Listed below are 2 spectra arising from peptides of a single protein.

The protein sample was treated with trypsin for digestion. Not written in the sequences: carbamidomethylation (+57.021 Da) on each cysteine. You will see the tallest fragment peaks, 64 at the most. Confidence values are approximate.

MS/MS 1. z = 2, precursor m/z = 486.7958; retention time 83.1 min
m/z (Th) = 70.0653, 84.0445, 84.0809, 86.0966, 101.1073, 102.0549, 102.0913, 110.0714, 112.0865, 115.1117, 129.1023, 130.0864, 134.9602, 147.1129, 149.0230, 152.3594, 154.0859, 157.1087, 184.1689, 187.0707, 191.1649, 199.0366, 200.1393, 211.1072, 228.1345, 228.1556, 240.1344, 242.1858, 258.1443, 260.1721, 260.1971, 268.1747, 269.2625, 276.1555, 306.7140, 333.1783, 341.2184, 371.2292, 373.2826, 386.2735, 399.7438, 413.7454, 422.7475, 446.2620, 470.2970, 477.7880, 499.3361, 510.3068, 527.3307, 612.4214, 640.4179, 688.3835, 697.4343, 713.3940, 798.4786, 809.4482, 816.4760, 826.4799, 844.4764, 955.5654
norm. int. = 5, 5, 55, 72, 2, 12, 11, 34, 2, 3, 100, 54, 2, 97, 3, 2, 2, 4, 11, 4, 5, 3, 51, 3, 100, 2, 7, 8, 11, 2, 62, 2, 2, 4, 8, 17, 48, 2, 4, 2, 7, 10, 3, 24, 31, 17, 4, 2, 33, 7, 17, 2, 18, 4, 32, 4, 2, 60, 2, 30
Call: RKLELGEK - 0.85; RLKEIGEK - 0.15
Assigned peaks (top candidate): 84.0445 is imm(E-H2O) | 84.0809 is imm(K-NH3) | 86.0966 is imm(L/I) | 101.1073 is imm(K) | 102.0549 is imm(E) | 112.0865 is imm(R-NH3) | 129.1023 is y1-H2O+ | 130.0864 is y1-NH3+ | 147.1129 is y1+ | 187.0707 is internal GE | 242.1858 is internal KL | 258.1443 is y2-H2O+ | 268.1747 is b2-NH3+ | 276.1555 is y2+ | 333.1783 is y3+ | 371.2292 is internal KLE | 399.7438 is y7-H2O++ | 413.7454 is b7++ | 446.2620 is y4+ | 477.7880 is p-H2O++ | 499.3361 is a4+ | 510.3068 is b4-NH3+ | 527.3307 is b4+ | 612.4214 is a5+ | 640.4179 is b5+ | 688.3835 is y6+ | 697.4343 is b6+ | 798.4786 is y7-H2O+ | 809.4482 is b7-NH3+ | 816.4760 is y7+ | 826.4799 is b7+

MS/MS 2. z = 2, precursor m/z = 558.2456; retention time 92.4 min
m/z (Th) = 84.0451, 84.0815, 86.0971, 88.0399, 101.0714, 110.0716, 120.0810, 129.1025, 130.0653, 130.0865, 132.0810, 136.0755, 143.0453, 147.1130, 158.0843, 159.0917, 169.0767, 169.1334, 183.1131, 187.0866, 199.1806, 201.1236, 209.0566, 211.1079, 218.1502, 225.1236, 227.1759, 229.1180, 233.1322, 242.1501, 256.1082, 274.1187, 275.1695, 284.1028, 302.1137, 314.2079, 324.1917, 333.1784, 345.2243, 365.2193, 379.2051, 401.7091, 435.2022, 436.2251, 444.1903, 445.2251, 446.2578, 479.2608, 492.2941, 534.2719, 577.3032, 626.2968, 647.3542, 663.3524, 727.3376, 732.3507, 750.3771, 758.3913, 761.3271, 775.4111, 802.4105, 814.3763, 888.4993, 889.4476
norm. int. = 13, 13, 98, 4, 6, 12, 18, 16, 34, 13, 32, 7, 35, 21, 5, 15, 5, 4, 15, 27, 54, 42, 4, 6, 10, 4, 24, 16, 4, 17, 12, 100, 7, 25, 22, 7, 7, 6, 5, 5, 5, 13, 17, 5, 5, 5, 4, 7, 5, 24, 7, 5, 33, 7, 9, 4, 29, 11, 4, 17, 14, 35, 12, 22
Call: DWSTM[Oxidation]NFAK - 0.99
Assigned peaks: 84.0815 is imm(K-NH3) | 88.0399 is a1+ | 120.0810 is imm(F) | 129.1025 is y1-H2O+ | 130.0865 is y1-NH3+ | 147.1130 is y1+ | 159.0917 is imm(W) | 201.1236 is y2-NH3+ | 218.1502 is y2+ | 274.1187 is a2+ | 284.1028 is b2-H2O+ | 302.1137 is b2+ | 365.2193 is y3+ | 479.2608 is y4+ | 626.2968 is y5+ | 727.3376 is y6+ | 750.3771 is y7-CH4SO+ | 814.3763 is y7+
Further peaks fit a co-eluting peptide: ILSPQMIGEK, 2+, precursor 558.31. Ions: 227.1759 is b2+ | 314.2079 is b3+ | 333.1784 is y3+ | 446.2578 is y4+ | 577.3032 is y5+ | 802.4105 is y7+ | 889.4476 is y8+

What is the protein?
Malate:quinone oxidoreductase (mqo, O24913, Helicobacter pylori).

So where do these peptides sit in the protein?
DWSTMNFAK (161-169), RKLELGEK (387-394).

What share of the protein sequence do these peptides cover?
Residue count: 17 covered of 450 total (4%).